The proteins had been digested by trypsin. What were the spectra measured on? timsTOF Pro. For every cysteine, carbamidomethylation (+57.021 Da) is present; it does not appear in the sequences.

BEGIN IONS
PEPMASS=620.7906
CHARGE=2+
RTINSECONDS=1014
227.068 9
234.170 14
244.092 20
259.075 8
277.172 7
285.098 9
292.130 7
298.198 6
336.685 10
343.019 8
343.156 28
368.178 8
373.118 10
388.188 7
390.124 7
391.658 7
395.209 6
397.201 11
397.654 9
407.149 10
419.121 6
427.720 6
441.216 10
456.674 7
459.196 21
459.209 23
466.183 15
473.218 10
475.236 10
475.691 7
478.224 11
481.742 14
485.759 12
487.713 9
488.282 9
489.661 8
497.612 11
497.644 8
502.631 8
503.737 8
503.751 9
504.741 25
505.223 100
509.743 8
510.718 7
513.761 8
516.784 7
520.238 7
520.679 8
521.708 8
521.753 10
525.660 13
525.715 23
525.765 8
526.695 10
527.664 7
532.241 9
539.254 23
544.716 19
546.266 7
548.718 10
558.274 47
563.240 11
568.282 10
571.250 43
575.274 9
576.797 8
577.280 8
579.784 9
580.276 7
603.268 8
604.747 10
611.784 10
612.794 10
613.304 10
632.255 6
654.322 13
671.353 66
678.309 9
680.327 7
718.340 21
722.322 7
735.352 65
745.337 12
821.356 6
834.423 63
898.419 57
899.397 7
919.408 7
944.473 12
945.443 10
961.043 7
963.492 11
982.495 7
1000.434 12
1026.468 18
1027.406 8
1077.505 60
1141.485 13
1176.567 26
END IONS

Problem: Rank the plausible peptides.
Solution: VDQYLYHM(+15.99)R
Estimated confidence: high

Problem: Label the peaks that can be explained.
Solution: b3 343.156, y5 2+ 368.178, y3-CH4SO 395.209, DQY internal 407.149, y3 459.209, y7-NH3 2+ 505.223, y8-CH4SO 2+ 539.254, y4-CH4SO 558.274, y8 2+ 571.250, parent-H2O 2+ 611.784, y5-CH4SO 671.353, y5 735.352, y6 898.419, b7 919.408, y7 1026.468, y8 1141.485

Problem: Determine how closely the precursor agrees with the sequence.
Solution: Theoretical m/z 620.7926; mass error -3.2 ppm.